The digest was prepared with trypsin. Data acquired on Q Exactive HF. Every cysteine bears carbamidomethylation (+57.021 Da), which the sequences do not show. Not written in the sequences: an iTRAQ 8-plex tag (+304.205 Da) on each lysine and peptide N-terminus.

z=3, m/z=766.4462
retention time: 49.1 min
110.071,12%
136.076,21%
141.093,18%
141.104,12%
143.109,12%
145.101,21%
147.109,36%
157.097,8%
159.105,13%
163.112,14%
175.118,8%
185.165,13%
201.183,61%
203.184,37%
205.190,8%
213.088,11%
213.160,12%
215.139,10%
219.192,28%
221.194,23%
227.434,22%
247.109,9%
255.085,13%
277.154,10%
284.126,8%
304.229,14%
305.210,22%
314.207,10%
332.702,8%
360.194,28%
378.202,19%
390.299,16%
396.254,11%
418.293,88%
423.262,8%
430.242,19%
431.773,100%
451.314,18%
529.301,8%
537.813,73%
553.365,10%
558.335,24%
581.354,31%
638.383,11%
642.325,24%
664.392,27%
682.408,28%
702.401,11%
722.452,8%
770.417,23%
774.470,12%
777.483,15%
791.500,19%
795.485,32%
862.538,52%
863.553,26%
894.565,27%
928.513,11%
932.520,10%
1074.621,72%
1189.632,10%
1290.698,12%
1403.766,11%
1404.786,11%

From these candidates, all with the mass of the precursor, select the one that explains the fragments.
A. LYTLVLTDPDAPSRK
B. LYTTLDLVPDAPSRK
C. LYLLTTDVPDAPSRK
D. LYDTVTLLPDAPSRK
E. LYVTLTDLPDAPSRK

LYTLVLTDPDAPSRK, choice A. How many b and y ions match? 16 for A, 10 for B, 9 for C, 9 for D and 12 for E.

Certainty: 99%
Peak labels: immonium Y (136.076), int. LV-CO (185.165), int. DP (213.088), int. LV (213.160), int. TL (215.139), int. PDA (284.126), tag ion (305.210), int. TLV (314.207), int. YTL (378.202), a1 (390.299), y4²⁺ (396.254), b1 (418.293), y5-NH3²⁺ (423.262), y5²⁺ (431.773), y1 (451.314), y7-NH3²⁺ (529.301), y7²⁺ (537.813), a2 (553.365), b2 (581.354), b3-H2O (664.392), b3 (682.408), y10²⁺ (702.401), y4-NH3 (774.470), b4-H2O (777.483), y4 (791.500), b4 (795.485), y5 (862.538), b5 (894.565), y7 (1074.621), y8 (1189.632), y9 (1290.698), y10 (1403.766)